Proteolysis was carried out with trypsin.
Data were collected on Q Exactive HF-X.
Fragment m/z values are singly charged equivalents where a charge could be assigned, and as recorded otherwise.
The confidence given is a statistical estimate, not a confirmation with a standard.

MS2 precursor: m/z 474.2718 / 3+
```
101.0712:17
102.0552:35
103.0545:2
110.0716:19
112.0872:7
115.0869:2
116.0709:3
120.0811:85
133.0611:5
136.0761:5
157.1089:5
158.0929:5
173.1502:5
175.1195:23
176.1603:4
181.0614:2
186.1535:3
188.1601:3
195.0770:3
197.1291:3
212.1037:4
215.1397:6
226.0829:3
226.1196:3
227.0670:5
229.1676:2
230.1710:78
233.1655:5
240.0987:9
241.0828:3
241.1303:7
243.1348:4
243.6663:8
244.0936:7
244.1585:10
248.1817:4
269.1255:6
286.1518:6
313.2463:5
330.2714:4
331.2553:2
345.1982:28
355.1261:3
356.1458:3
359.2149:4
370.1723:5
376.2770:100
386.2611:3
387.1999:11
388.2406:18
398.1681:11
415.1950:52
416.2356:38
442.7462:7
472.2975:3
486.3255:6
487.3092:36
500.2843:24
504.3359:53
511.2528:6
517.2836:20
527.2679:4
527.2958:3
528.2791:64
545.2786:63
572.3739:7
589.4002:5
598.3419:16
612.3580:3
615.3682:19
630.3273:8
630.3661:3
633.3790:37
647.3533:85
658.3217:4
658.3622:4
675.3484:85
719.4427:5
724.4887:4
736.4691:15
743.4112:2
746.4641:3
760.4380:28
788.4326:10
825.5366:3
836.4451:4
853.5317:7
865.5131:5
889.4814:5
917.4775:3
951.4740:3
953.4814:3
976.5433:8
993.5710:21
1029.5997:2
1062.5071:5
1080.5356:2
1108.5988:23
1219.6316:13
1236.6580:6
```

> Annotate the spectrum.
376.2770 (y(1) +K[+229.1629]); 504.3359 (y(2) +Q); 633.3790 (y(3) +E); 746.4641 (y(4) +I); 286.1518 (b(2) +RE); 415.1950 (b(3) +E); 528.2791 (b(4) +L); 675.3484 (b(5) +F); 788.4326 (b(6) +I); 917.4775 (b(7) +E); 486.3255 (y(2)-H2O); 487.3092 (y(2)-NH3); 244.1585 (y(2)-NH3++); 615.3682 (y(3)-H2O); 269.1255 (b(2)-NH3); 398.1681 (b(3)-NH3); 511.2528 (b(4)-NH3); 658.3217 (b(5)-NH3); 387.1999 (a(3)); 500.2843 (a(4)); 647.3533 (a(5)); 760.4380 (a(6)); 889.4814 (a(7)); 215.1397 (int. EL-CO); 243.1348 (int. EL); 101.0712 (immonium Q); 102.0552 (immonium E); 112.0872 (immonium R-NH3); 120.0811 (immonium F); 230.1710 (whole tag)

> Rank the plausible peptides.
REELFIEQK[+229.1629]
Estimated confidence: almost certain

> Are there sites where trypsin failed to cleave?
1, namely after R1.